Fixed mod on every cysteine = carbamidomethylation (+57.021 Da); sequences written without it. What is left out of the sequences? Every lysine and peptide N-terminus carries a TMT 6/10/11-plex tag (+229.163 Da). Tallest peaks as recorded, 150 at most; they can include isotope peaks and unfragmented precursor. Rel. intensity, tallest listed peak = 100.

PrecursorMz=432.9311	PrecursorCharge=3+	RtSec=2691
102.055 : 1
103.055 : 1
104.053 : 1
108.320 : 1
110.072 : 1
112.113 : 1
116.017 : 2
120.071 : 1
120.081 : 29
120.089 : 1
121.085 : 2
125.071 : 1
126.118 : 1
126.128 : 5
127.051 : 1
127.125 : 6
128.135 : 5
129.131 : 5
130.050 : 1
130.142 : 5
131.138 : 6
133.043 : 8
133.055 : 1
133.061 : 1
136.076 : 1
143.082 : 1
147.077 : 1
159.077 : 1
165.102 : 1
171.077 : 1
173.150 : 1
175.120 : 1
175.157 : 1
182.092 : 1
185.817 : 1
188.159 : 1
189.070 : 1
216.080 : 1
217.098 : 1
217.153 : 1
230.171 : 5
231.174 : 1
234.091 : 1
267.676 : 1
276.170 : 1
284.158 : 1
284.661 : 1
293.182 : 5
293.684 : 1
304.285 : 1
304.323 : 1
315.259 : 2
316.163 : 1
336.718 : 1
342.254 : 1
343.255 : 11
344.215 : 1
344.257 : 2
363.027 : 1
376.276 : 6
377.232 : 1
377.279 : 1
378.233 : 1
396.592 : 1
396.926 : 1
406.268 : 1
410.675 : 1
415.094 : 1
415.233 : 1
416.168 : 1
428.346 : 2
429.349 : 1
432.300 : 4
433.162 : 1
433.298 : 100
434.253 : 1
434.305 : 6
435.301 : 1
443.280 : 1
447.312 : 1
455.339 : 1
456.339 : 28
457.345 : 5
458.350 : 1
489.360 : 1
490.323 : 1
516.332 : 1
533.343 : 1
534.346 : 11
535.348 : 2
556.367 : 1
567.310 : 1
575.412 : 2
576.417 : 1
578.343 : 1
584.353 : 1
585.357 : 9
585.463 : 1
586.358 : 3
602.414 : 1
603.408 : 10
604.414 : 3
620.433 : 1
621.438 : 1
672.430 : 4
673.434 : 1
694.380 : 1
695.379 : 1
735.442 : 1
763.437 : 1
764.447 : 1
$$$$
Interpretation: LLFCTGK, 55%; else LIFCTGK, 45%
The I/L forms fit the peaks equally well.
Fragment matches (top candidate): 376.276: y_1; 217.153: y_2^2; 534.346: y_3; 267.676: y_3^2; 694.380: y_4; 343.255: b_1; 456.339: b_2; 603.408: b_3; 763.437: b_4; 516.332: y_3-H2O; 315.259: a_1; 428.346: a_2; 575.412: a_3; 735.442: a_4; 159.077: internal TG; 120.081: imm(F); 133.043: imm(C(cam)); 230.171: intact tag; 126.118: tag reporter; 126.128: tag reporter; 127.125: tag reporter; 128.135: tag reporter; 129.131: tag reporter; 130.142: tag reporter; 131.138: tag reporter; 121.085: imm(F)+i; 231.174: intact tag+i; 344.257: b_1+i; 377.279: y_1+i; 429.349: a_2+i; 457.345: b_2+i; 458.350: b_2+2i; 535.348: y_3+i; 576.417: a_3+i; 604.414: b_3+i; 695.379: y_4+i; 764.447: b_4+i

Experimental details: The sample comes from Rattus norvegicus. The sample: material: adenohypophysis; multiplexed conditions: negative control and GnRH (gonadorelin) treated. The protein sample was treated with trypsin for digestion. Mass spectrometer: Q Exactive HF. Fragmentation method: HCD.